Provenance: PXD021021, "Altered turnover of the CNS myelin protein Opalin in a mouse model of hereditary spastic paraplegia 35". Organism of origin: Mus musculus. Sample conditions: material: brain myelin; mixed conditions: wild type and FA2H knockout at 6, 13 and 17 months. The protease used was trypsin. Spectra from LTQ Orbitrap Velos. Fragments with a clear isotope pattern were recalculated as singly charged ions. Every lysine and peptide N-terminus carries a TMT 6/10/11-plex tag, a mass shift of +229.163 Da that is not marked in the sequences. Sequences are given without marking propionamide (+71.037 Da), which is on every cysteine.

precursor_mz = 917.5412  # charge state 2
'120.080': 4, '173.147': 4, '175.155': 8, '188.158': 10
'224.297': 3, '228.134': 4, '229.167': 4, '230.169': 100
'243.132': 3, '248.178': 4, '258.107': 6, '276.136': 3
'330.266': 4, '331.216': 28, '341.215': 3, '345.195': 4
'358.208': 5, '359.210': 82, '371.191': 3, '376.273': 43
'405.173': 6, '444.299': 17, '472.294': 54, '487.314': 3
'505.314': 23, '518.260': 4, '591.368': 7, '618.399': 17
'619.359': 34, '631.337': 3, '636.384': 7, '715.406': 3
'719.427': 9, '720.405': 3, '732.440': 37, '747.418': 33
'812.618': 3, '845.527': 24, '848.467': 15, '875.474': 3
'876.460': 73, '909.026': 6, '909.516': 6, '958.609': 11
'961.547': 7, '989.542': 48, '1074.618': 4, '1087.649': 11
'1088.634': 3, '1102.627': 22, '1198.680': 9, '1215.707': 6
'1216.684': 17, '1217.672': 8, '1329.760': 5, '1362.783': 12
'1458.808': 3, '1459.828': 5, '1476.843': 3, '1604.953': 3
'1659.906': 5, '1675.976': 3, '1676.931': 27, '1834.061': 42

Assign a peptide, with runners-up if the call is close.
ELFQELLNLEK
Estimated confidence: 0.99
Could also be: none found

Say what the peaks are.
120.080 (immonium F) | 228.134 (int(LN)) | 230.169 (whole tag) | 243.132 (int(EL)) | 258.107 (int(QE)) | 331.216 (a1+) | 341.215 (int(LLN)) | 359.210 (b1+) | 371.191 (int(QEL)) | 376.273 (y1+) | 405.173 (int(FQE)) | 444.299 (a2+) | 472.294 (b2+) | 505.314 (y2+) | 518.260 (int(LFQE)) | 591.368 (a3+) | 618.399 (y3+) | 619.359 (b3+) | 719.427 (a4+) | 732.440 (y4+) | 747.418 (b4+) | 845.527 (y5+) | 848.467 (a5+) | 876.460 (b5+) | 909.026 (p-NH3++) | 958.609 (y6+) | 961.547 (a6+) | 989.542 (b6+) | 1087.649 (y7+) | 1102.627 (b7+) | 1215.707 (y8+) | 1329.760 (b9+) | 1362.783 (y9+) | 1458.808 (b10+) | 1834.061 (p+)

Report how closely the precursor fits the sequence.
Taking 917.5399 as the calculated m/z, the error equals +1.4 ppm.

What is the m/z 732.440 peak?
m/z 732.440 is identified as y4+, representing the last 4 residues (NLEK), charge 1+.